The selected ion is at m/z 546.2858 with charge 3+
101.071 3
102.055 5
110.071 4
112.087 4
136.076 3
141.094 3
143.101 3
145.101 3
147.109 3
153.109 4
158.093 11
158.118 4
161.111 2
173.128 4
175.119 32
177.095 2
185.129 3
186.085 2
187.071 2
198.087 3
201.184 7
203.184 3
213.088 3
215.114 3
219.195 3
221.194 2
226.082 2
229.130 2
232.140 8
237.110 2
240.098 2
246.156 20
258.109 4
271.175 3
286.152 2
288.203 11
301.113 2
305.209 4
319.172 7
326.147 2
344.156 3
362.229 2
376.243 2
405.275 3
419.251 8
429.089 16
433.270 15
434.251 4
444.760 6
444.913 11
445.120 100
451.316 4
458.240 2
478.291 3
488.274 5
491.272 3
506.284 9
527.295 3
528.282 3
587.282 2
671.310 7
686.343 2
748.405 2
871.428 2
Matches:
- (itraq8)-NSLETVGTPDSGR - 99%
PTMs: an iTRAQ 8-plex tag on the N-terminus
Calculated monoisotopic mass: 1635.8371 Da
Mass error: -0.9 ppm
Cleavages seen: 6 of 12
Source protein: Synaptotagmin-7 (Syt7, Q62747)
Residues: 51-63
Measured neutral mass: 1635.836 Da
Order not fixed by the main ion series: L3-E4, T5-D10
Labelled peaks:
- y1, 175.119
- y1-NH3, 158.093
- b2, 506.284
- b1, 419.251
- y2, 232.140
- y3, 319.172
- y7-H2O, 671.310
- b2-H2O, 488.274
- imm. E, 102.055
- imm. R-NH3, 112.087
- tag ion, 305.209
- y2-NH3, 215.114
- a2, 478.291
- b4, 748.405
- y9-H2O, 871.428

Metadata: Taxonomy: Rattus rattus. Conditions of this sample: material: INS-1E insulinoma cells; strain: INS-1E. Proteolytic enzyme: trypsin. Instrument: LTQ Orbitrap Velos (fragmentation by HCD).